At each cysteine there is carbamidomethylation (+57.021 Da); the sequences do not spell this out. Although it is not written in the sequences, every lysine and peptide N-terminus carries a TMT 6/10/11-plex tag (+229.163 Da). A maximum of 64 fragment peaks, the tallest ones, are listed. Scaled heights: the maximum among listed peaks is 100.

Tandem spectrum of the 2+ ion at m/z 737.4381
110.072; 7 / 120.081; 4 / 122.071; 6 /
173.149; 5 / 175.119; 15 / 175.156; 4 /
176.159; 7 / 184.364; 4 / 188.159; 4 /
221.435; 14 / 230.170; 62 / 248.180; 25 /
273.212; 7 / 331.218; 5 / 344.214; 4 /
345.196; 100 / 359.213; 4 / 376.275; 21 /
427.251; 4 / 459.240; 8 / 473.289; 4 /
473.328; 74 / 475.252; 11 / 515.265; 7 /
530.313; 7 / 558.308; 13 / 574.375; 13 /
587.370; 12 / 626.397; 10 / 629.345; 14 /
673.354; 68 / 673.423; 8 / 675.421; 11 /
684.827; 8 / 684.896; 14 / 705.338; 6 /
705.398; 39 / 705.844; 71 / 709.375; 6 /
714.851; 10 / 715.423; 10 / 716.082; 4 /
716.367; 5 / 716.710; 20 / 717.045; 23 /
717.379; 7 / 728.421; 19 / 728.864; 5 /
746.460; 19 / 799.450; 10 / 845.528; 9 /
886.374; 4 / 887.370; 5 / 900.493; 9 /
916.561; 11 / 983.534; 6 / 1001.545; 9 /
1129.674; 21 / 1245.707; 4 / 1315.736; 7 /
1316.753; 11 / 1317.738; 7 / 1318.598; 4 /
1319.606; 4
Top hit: N[+0.9840]NVAVATTPK (very high, 99%)
Modified residues: deamidation on N1
Molecular formula: C59[13C]8H114N14[15N]2O20
Theoretical neutral mass: 1472.8604 Da
Explained intensity: 44%
Backbone bonds with an ion: 9 of 9
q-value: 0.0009
Neutral mass: 1472.862 Da
Order not fixed by the main ion series: none
Identified fragments: tag ion at 230.17, b1 at 345.20, y1 at 376.28, b2 at 459.24, y2 at 473.33, a3 at 530.31, b3 at 558.31, y3 at 574.38, b4 at 629.35, y4 at 675.42, y5 at 746.46, b6 at 799.45, y6 at 845.53, b7 at 900.49, y7 at 916.56, b8-H2O at 983.53, b8 at 1001.55, y9 at 1129.67

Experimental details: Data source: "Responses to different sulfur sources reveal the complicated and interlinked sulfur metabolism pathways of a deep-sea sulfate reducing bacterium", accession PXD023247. Taxon: Oceanidesulfovibrio marinus. Conditions of this sample: run type: fraction series; strain: CS1; material: cells. The sample was digested using trypsin. Acquisition details: instrument Q Exactive Plus, fragmentation HCD.